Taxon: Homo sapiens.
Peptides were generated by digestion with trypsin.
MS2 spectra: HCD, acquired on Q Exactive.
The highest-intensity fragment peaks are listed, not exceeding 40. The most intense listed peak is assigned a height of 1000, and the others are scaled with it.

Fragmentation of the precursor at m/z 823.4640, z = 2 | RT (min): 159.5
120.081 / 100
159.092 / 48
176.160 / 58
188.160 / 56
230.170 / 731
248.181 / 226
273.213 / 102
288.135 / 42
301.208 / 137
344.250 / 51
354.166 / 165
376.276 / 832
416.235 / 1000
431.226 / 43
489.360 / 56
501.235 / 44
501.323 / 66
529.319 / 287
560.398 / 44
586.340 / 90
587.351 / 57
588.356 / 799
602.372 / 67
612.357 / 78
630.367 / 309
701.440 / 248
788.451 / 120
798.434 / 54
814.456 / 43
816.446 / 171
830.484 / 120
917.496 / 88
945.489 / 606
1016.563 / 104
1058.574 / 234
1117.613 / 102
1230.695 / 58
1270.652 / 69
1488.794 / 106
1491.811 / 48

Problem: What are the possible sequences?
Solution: (tmt)-ADITWELPDK(tmt)
Chance of being right: 0.99

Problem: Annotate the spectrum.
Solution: 159.092 = immonium W | 230.170 = whole tag | 273.213 = a1 | 288.135 = internal TW | 301.208 = b1 | 376.276 = y1 | 416.235 = b2 | 501.323 = a3 | 529.319 = b3 | 588.356 = y3 | 602.372 = a4 | 612.357 = b4-H2O | 630.367 = b4 | 701.440 = y4 | 788.451 = a5 | 798.434 = b5-H2O | 814.456 = precursor-H2O^2+ | 816.446 = b5 | 830.484 = y5 | 917.496 = a6 | 945.489 = b6 | 1016.563 = y6 | 1058.574 = b7 | 1117.613 = y7 | 1230.695 = y8 | 1270.652 = b9

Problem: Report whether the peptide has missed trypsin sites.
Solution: No missed cleavages.

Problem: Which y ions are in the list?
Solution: y1, y3, y4, y5, y6, y7 and y8.

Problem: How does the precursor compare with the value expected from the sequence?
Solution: Theoretical m/z = 823.4637, thus error = +0.4 ppm.